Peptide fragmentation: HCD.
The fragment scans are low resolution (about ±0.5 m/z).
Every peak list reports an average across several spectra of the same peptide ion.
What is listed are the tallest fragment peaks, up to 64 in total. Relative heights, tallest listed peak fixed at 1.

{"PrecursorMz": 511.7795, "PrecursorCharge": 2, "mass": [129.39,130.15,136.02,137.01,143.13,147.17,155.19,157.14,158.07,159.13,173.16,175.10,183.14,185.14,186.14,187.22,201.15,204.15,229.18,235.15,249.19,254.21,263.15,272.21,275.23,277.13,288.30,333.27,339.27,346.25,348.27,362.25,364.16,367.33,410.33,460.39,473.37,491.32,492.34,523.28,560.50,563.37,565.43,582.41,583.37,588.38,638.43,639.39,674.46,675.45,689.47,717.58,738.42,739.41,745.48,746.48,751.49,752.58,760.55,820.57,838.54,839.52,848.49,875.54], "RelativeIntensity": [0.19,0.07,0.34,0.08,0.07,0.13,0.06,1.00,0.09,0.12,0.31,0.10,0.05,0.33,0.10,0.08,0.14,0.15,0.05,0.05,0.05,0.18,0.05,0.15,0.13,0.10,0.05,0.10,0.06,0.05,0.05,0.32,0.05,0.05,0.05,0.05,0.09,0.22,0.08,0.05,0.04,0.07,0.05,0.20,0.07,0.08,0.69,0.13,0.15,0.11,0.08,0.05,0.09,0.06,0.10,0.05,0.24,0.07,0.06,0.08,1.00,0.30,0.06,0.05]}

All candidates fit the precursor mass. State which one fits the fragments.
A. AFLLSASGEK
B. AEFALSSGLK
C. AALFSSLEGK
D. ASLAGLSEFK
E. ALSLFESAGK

Option: E; peptide: ALSLFESAGK. The number of matched b and y ions is 4 for A, 5 for B, 4 for C, 4 for D and 10 for E.

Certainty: confident
Explained peaks: 838.54 (y8); 157.14 (a2); 638.43 (y6); 185.14 (b2); 362.25 (y4); 839.52 (y8 isotope); 751.49 (y7); 491.32 (y5); 254.21 (b3-H2O); 272.21 (b3); 204.15 (y2); 147.17 (y1); 639.39 (y6 isotope); 275.23 (y3); 473.37 (y5-H2O); 492.34 (y5 isotope); 752.58 (y7 isotope); 848.49 (a9); 367.33 (b4-H2O)